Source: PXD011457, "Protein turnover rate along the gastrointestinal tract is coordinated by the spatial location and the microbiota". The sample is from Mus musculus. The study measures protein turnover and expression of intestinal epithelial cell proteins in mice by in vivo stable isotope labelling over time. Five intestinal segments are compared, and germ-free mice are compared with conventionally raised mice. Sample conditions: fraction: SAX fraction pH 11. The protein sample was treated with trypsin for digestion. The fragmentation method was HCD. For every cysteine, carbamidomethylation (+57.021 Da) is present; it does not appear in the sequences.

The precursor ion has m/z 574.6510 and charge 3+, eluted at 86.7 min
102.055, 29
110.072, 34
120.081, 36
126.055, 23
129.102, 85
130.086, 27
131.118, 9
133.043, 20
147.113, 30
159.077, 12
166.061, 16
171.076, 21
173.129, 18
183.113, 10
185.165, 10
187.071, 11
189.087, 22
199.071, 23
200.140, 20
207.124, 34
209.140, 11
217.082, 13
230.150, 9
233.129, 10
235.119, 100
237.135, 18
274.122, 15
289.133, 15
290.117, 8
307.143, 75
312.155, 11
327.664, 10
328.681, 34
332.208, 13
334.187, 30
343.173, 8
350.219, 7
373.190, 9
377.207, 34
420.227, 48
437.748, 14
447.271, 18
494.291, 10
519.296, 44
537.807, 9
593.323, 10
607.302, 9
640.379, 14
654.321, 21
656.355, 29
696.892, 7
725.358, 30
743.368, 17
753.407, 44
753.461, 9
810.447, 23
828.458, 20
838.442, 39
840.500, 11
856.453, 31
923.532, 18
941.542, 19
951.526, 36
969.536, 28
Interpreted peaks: y1+ (147.113), y2+ (307.143), y3+ (420.227), y4+ (519.296), y5+ (656.355), y5++ (328.681), y6+ (753.407), y6++ (377.207), y12++ (696.892), b2+ (217.082), b7+ (743.368), b8+ (856.453), b9+ (969.536), y1-H2O+ (129.102), y1-NH3+ (130.086), y2-H2O+ (289.133), y2-NH3+ (290.117), b2-H2O+ (199.071), b3-H2O+ (312.155), b6-H2O+ (654.321), b6-H2O++ (327.664), b7-H2O+ (725.358), b8-H2O+ (838.442), b9-H2O+ (951.526), b11-H2O++ (593.323), a1+ (102.055), a2+ (189.087), a8+ (828.458), a9+ (941.542), int AD-CO (159.077), int AD (187.071), int PH-CO (207.124), int HV-CO (209.140), int PH (235.119), int HV (237.135), int LC (274.122), int PHV (334.187), int ADR (343.173), int HVL (350.219), int VLC (373.190), int LPHV (447.271), int PHVLC (607.302), Imm-H (110.072), Imm-C(cam) (133.043)
Match: ESLADRALLPHVLCK [secure, 99%]
Chemical formula: C75H128N22O22S | Theoretical neutral mass: 1720.9294 Da | Precursor error: +1.0 ppm | Explained intensity: 79% | Bond coverage: 10 of 14 | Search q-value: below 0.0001 | Protein match: Heterogeneous nuclear ribonucleoprotein U-like protein 2 (Hnrnpul2, Q00PI9) | Protein positions: 390-404 | Organism: Mus musculus | Neutral mass: 1720.931 Da